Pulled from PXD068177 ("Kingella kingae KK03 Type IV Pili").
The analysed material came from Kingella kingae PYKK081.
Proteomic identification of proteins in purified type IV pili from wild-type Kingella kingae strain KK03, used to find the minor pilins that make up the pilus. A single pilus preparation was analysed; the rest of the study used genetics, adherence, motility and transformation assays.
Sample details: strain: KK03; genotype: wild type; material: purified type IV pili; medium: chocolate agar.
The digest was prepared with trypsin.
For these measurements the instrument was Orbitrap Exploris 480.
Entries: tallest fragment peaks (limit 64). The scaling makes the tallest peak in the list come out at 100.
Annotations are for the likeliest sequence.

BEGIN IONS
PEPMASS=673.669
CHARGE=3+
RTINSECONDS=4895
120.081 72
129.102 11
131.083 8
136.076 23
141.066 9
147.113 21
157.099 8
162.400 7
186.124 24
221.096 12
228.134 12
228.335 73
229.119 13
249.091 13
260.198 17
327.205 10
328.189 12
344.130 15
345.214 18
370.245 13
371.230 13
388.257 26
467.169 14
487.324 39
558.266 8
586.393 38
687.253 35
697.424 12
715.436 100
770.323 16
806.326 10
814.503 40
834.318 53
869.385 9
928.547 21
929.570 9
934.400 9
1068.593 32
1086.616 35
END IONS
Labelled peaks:
y(1) +K	147.113
y(2) +L	260.198
y(3) +Q	388.257
y(4) +V	487.324
y(5) +V	586.393
y(6) +E	715.436
y(7) +V	814.503
y(8) +N	928.547
y(10) +GT	1086.616
b(2) +M(ox)T	249.091
b(4) +AM(ox)	467.169
b(6) +YG	687.253
b(7) +F	834.318
y(1)-H2O	129.102
y(3)-H2O	370.245
y(3)-NH3	371.230
y(6)-H2O	697.424
b(7)-CH4SO	770.323
b(8)-CH4SO	869.385
a(2)	221.096
a(7)	806.326
internal VG	157.099
internal VQ	228.134
internal VE	229.119
internal VVQ	327.205
internal VEV	328.189
imm. F	120.081
imm. Y	136.076
Top hit: M(ox)TAM(ox)YGFVGTNVEVVQLK (0.99)
Share of listed intensity explained: 77%
Backbone bonds with an ion: 13 of 17
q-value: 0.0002
Protein match: Uncharacterized protein (NCTC10529_00748, A0AAX2J3Q6)
Location: 59-76
Organism: Kingella kingae
Precursor neutral mass: 2017.985 Da
Stretches of unproven order: M1-T2, A3-M4, Y5-G6, G9-T10